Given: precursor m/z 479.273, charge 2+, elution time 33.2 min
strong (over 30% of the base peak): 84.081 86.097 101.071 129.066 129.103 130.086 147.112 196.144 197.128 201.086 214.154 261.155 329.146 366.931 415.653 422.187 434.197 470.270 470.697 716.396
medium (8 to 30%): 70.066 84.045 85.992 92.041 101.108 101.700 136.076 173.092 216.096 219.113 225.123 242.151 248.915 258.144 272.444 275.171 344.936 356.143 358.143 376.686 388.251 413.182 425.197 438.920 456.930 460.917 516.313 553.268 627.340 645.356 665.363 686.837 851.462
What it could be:
1. QIAEQLQK	99%
PTMs: none; Molecular formula: C41H72N12O14; Theoretical neutral mass: 956.5291 Da; Bonds covered: 6 of 7; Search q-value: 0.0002; Protein: Large ribosomal subunit protein bL9 (rplI, A0ABM5M3A5); Organism: Bacillus atrophaeus; Measured neutral mass: 956.531 Da
Assigned peaks: y1 (147.112) | y2 (275.171) | y3 (388.251) | y4 (516.313) | y5 (645.356) | y6 (716.396) | b2 (242.151) | y1-H2O (129.103) | y1-NH3 (130.086) | y2-NH3 (258.144) | y5-H2O (627.340) | b2-NH3 (225.123) | b6-H2O (665.363) | a1 (101.071) | a2 (214.154) | p-H2O++ (470.270) | internal-AEQ (329.146) | imm. E-H2O (84.045) | imm. K-NH3 (84.081) | imm. L/I (86.097) | imm. K (101.108)

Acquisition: Species sampled: Bacillus atrophaeus ATCC 9372. Sample conditions: strain: ATCC 9372; material: spores; extract: SDS-PAGE single band, trypsin digest. Digest: trypsin. Run on Q Exactive HF.